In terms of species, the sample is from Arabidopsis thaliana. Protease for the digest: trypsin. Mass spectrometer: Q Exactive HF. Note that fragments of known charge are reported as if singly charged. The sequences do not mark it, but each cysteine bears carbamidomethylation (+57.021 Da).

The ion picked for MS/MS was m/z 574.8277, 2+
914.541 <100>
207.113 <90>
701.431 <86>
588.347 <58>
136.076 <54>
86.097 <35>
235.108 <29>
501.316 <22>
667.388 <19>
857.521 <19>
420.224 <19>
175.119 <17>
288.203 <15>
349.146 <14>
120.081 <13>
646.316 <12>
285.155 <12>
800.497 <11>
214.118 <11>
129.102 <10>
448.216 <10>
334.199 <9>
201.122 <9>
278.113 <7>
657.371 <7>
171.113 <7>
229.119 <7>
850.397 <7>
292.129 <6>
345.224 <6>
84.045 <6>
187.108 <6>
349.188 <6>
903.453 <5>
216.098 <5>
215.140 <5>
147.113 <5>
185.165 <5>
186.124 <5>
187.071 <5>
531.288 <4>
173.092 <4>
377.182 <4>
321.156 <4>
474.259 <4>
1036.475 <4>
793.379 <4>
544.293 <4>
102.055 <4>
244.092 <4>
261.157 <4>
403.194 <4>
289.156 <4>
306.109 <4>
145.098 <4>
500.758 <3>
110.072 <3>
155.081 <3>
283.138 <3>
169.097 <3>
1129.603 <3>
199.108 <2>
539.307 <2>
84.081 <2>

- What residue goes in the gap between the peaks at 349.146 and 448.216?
  For a gap of 99.070, the match is valine (V), with residue mass 99.068.

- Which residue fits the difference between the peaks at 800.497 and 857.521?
  Gap of 57.024 observed, consistent with residue mass 57.021 for glycine (G).

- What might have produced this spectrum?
  AYGGVLSGVAVR, very likely, 90%

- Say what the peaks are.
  [(86.097, "L/I immonium"), (136.076, "Y immonium"), (171.113, "int(VA)"), (175.119, "y1"), (201.122, "int(LS)"), (207.113, "a2"), (214.118, "int(GGV)"), (235.108, "b2"), (278.113, "int(YGG)"), (292.129, "b3"), (321.156, "a4"), (345.224, "y3"), (349.146, "b4"), (377.182, "int(YGGV)"), (420.224, "a5"), (448.216, "b5"), (501.316, "y5"), (539.307, "y11^2+"), (588.347, "y6"), (701.431, "y7"), (800.497, "y8"), (857.521, "y9"), (914.541, "y10")]

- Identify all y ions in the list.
  y1, y3, y5, y6, y7, y8, y9, y10 and y11.

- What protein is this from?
  Large ribosomal subunit protein eL34x (RPL34C, Q9LJW6), residues 77 to 88 (shared; other genes: 1).

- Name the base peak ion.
  The peak at m/z 914.541 is the ion y10, which here means the last 10 residues (GGVLSGVAVR), charge 1+.

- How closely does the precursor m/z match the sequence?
  Error +5.1 ppm vs. calculated m/z 574.8248.